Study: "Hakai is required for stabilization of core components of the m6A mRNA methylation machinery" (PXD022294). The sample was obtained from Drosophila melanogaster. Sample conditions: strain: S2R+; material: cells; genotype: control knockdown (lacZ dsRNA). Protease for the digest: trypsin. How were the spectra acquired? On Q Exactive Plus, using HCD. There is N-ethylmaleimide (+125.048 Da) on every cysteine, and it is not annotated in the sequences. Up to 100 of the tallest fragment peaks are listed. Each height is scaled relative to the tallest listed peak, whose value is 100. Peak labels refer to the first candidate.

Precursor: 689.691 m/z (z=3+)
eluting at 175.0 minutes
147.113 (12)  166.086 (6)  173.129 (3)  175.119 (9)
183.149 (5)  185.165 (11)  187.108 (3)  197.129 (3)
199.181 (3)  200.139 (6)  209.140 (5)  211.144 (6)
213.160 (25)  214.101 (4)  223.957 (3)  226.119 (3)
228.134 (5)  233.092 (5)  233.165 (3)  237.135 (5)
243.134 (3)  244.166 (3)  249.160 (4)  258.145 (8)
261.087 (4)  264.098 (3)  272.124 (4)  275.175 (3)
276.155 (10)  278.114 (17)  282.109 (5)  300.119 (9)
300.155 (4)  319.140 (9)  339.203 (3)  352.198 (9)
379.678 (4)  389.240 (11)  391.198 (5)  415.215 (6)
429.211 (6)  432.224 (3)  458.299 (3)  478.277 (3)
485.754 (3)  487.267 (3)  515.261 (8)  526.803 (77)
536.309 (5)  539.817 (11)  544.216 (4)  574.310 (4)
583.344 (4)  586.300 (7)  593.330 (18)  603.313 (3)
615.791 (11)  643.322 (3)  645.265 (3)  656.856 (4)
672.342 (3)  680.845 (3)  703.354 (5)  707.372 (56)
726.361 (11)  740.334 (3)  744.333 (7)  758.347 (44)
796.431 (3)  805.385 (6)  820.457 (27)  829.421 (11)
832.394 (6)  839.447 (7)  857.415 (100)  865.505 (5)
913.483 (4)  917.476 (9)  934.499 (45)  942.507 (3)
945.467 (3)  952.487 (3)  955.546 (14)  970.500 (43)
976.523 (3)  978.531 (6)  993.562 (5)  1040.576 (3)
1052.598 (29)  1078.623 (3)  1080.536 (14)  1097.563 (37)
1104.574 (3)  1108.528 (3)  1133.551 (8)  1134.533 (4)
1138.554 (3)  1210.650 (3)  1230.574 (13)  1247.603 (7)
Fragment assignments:
ion	m/z
b8	857.415
y6	707.372
y8	934.499
b7	758.347
b9	970.500
y9	1097.563
y7	820.457
int VI	213.160
y5	593.330
int YN	278.114
y9-NH3	1080.536
b11-NH3	1230.574
y1	147.113
a8	829.421
y3	389.240
b11-NH3++	615.791
int VI-CO	185.165
y2	276.155
y8-NH3	917.476
int NGF	319.140
b3	352.198
b4	515.261
y2-H2O	258.145
b5	586.300
b11	1247.603
int NI-CO	200.139
b8++	429.211
int NI	228.134
y4	536.309
int IYN	391.198
b7++	379.678
int GDV	272.124
a9	942.507
a4	487.267
b6	643.322
b9-H2O	952.487
b9++	485.754
b12-NH3++	672.342
int INGF	432.224
int IE	243.134
b12++	680.845
b2-H2O	197.129
y10	1210.650
b7-H2O	740.334
Peptide: ITHYAGDVIYNINGFIEK, probability 99%
Mods: none
Calculated mass: 2066.0473 Da
Protein: Unconventional myosin ID (Myo31DF, Q23978)
Species: Drosophila melanogaster
Observed mass: 2066.051 Da
Residues the ladder does not order: I1-H3
Probable second peptide in the scan: HVINFDLPSDVEEYVHR (3+, m/z 690.34): y1 175.119, b2 237.135, y4 574.310, y5 703.354, b6 726.361, y6 832.394, b7 839.447, b10 1138.554